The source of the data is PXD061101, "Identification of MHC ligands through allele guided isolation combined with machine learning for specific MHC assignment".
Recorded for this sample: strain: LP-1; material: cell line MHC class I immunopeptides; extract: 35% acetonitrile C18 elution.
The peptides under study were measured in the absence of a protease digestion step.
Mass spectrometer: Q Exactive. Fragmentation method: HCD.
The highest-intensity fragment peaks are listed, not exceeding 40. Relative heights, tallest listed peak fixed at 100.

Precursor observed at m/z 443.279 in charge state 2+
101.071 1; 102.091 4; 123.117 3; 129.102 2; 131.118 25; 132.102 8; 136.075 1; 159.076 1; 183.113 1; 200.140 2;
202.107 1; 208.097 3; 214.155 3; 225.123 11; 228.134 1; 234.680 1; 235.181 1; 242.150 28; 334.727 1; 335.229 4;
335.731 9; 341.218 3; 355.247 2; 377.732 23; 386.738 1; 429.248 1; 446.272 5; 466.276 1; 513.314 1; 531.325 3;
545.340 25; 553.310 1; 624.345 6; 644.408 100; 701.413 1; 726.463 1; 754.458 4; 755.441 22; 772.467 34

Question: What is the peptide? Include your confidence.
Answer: IQVVRSAL (very high, 99%)

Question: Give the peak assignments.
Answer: y6 644.408 | y7 772.467 | b2 242.150 | y5 545.340 | b7 2+ 377.732 | y7-NH3 755.441 | b2-NH3 225.123 | y1 132.102 | y4 446.272 | b7 754.458 | a2 214.155 | b3 341.218 | QV-CO internal 200.140 | VVR internal 355.247 | y4-NH3 429.248 | y7 2+ 386.738 | imm. Q 101.071 | SA internal 159.076 | a7 726.463 | QV internal 228.134

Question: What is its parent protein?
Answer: Ribosome quality control complex subunit NEMF (NEMF, O60524), residues 362 to 369.

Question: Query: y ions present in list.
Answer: y1, y4, y5, y6 and y7.